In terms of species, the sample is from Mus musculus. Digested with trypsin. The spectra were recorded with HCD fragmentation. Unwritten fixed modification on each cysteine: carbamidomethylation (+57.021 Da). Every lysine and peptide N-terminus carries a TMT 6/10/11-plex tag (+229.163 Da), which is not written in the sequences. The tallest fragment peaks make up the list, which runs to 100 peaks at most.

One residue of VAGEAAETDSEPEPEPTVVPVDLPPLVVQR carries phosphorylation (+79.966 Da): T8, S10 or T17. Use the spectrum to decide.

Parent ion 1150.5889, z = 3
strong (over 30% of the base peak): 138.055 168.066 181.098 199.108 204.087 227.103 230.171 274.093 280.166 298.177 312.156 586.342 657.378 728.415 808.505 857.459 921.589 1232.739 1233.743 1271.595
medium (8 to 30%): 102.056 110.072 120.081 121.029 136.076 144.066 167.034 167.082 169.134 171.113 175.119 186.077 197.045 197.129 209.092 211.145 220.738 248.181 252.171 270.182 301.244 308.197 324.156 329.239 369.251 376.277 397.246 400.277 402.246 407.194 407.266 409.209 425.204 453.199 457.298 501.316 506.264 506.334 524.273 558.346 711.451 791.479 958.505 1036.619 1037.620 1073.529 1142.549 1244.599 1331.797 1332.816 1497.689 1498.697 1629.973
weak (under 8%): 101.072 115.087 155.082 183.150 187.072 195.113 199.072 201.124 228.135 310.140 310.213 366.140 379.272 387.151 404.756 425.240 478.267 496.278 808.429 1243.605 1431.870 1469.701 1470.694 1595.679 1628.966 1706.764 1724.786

VAGEAAETDS[Phospho]EPEPEPTVVPVDLPPLVVQR, with S10 as the site. The fragment evidence, b8 at 958.505 and b9 at 1073.529, agrees with S10 but not with T8. The evidence from b13 at 1595.679 and y15 at 1628.966 fits S10 and not T17.

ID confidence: firm, 98%
Interpreted peaks: {"Imm-Q": 101.07, "Imm-E": 102.06, "y1": 175.12, "tag ion": 230.17, "int(PTV-H2O)": 280.17, "int(PTV)": 298.18, "a1": 301.24, "int(LPP)": 308.20, "int(PLV)": 310.21, "int(PVD)": 312.16, "int(PEP)": 324.16, "b1": 329.24, "int(PTVV)": 397.25, "b2": 400.28, "y3": 402.25, "y7(2+)": 404.76, "int(PPLV)": 407.27, "int(PEPT)": 425.20, "int(PVDL)": 425.24, "int(EPEP)": 453.20, "b3": 457.30, "y4": 501.32, "int(PPLVV)": 506.33, "int(PEPTV)": 524.27, "a4": 558.35, "b4": 586.34, "b5": 657.38, "y6": 711.45, "b6": 728.42, "y7-NH3": 791.48, "y7": 808.51, "b7": 857.46, "y8": 921.59, "b8": 958.51, "y9": 1036.62, "y9 isotope": 1037.62, "b9": 1073.53, "b10-H3PO4": 1142.55, "y11": 1232.74, "y11 isotope": 1233.74, "b11-H3PO4": 1271.60, "y12": 1331.80, "b13-H3PO4": 1497.69, "b13-H3PO4 isotope": 1498.70, "b13": 1595.68, "y15": 1628.97}